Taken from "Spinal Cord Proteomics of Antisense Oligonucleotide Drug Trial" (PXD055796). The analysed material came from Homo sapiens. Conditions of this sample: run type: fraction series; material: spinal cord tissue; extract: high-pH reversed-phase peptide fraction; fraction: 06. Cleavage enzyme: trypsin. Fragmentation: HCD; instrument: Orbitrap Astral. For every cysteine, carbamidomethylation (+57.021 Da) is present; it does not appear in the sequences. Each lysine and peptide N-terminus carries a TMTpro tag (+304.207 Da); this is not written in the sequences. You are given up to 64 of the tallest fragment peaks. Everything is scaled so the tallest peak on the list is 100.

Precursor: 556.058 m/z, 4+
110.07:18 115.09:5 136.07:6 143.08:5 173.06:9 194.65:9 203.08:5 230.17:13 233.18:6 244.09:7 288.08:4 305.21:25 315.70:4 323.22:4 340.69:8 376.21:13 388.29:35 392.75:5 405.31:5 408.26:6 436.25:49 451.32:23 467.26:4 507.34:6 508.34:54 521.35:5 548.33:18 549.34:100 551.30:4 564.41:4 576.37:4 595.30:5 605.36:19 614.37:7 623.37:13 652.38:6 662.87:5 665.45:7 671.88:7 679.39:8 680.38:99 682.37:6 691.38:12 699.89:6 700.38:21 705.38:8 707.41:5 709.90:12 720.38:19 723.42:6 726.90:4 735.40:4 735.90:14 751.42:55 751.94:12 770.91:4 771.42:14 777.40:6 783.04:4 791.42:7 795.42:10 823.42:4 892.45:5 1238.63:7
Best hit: MLMAAGDKDGDGK
Confidence in the match: almost certain
Formula: C76[13C]21H164N18[15N]6O29S2 | Theoretical neutral mass: 2220.2064 Da | Backbone bonds with an ion: 12 of 12 | Source protein: Parvalbumin alpha (PVALB, P20472) | Organism: Homo sapiens | Residues whose order the peaks leave open: none
Peaks accounted for:
115.09,internal AA-CO
143.08,internal AA
173.06,internal GD
203.08,internal MA
244.09,internal AGD
288.08,internal DGD
305.21,intact tag
408.26,a1
436.25,b1
451.32,y1
467.26,y8+++
508.34,y2
521.35,a2
548.33,internal DK
549.34,b2
605.36,y3-H2O
614.37,y6++
623.37,y3
652.38,a3
662.87,y7-H2O++
671.88,y7++
680.38,b3
691.38,y8-H2O++
700.38,y8++
720.38,internal GDKD
723.42,a4
726.90,y9-H2O++
735.90,y9++
751.42,b4
771.42,b9++
777.40,y5-H2O
791.42,b10-NH3++
795.42,y5